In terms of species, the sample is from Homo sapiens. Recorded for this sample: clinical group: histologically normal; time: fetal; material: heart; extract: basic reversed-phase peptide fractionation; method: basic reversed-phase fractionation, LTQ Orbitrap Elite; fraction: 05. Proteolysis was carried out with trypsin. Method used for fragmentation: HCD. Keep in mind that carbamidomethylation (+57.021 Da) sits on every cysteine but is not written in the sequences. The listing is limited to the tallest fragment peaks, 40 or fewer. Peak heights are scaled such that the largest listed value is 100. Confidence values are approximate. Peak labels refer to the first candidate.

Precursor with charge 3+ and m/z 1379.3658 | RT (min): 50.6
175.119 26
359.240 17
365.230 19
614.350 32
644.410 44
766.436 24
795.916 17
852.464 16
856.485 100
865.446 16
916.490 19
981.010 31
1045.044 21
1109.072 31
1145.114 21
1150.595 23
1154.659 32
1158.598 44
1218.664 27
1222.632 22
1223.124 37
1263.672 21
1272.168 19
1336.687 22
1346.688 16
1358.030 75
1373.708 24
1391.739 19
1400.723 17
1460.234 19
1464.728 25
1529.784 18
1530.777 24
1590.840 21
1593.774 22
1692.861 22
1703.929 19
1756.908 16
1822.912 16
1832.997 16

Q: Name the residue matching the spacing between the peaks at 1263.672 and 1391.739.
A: Observed 128.067, residue mass 128.059, matched to glutamine (Q).

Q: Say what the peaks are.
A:
856.49 → y8
1358.03 → p-CH4SO+++
1158.60 → b19++
644.41 → y6
1223.12 → b20++ isotope
1154.66 → y11-CH4SO
1109.07 → b18++
981.01 → b16++
1218.66 → y11
175.12 → y1
1464.73 → y13
1373.71 → p-NH3+++
1150.60 → b9
1336.69 → b22++
1222.63 → b20++
1692.86 → y15
1593.77 → y14
1263.67 → b10
1590.84 → b13
1045.04 → b17++
916.49 → b15++
1391.74 → b11
1703.93 → b14
365.23 → b3
1272.17 → b21++
359.24 → y3
795.92 → b13++
1400.72 → y13-CH4SO
865.45 → b7
852.46 → b14++

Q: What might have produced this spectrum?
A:
  KVHEEEIRELQAQLQEQQVQVEMDM(+15.99)SKPDLTAALR (0.95)

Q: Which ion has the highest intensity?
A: The peak at m/z 856.485 comes from y8, that is, the last 8 residues (PDLTAALR), charge 1+.